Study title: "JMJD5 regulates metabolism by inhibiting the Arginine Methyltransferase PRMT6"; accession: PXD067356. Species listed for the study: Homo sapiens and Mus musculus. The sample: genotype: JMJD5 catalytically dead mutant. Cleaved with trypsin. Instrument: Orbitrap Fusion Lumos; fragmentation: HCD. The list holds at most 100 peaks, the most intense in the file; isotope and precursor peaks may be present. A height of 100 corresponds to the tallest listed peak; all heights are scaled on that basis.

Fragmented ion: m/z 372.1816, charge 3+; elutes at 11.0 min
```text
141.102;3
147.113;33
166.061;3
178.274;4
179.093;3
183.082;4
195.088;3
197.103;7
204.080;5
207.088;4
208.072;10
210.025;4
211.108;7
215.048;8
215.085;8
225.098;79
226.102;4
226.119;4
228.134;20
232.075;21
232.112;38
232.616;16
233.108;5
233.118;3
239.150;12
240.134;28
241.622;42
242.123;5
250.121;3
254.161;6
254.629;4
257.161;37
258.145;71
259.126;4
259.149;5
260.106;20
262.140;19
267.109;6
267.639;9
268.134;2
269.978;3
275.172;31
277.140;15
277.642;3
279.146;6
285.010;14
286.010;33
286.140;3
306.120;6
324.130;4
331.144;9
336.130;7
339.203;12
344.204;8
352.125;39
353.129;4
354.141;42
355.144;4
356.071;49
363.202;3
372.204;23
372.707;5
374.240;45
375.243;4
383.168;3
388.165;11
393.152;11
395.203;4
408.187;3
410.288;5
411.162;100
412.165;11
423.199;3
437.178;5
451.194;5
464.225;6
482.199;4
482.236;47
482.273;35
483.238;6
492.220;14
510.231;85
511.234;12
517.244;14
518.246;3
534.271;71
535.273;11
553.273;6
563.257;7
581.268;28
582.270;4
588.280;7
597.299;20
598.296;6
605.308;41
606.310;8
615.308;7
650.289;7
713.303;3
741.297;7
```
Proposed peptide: SHEGVAC(cam)VQK, probability 99%
Modifications: carbamidomethylation on C7 | Precursor error: -0.6 ppm | Protein match: E3 SUMO-protein ligase ZNF451 (ZNF451, Q9Y4E5) | Position in protein: 455-464 | Precursor neutral mass: 1113.523 Da
Assignments: {"147.113": "y1", "197.103": "a2", "204.080": "internal AC(cam)-CO", "207.088": "b2-H2O", "225.098": "b2", "226.102": "b2 isotope", "228.134": "internal VQ", "232.075": "internal AC(cam)", "232.112": "internal C(cam)V-CO", "257.161": "y2-H2O", "258.145": "y2-NH3", "259.126": "y4-NH3^2+", "259.149": "y2-NH3 isotope", "260.106": "internal C(cam)V", "267.109": "internal HE", "267.639": "y4^2+", "275.172": "y2", "286.140": "internal EGV", "306.120": "internal HEG-H2O", "324.130": "internal HEG", "331.144": "internal VAC(cam)", "336.130": "b3-H2O", "354.141": "b3", "355.144": "b3 isotope", "374.240": "y3", "375.243": "y3 isotope", "383.168": "a4", "388.165": "internal C(cam)VQ", "393.152": "b4-H2O", "411.162": "b4", "412.165": "b4 isotope", "423.199": "internal HEGV", "482.236": "a5", "483.238": "a5 isotope", "492.220": "b5-H2O", "510.231": "b5", "511.234": "b5 isotope", "517.244": "y4-NH3", "518.246": "y4-NH3 isotope", "534.271": "y4", "535.273": "y4 isotope", "553.273": "a6", "563.257": "b6-H2O", "581.268": "b6", "582.270": "b6 isotope", "588.280": "y5-NH3", "605.308": "y5", "606.310": "y5 isotope", "713.303": "a7", "741.297": "b7"}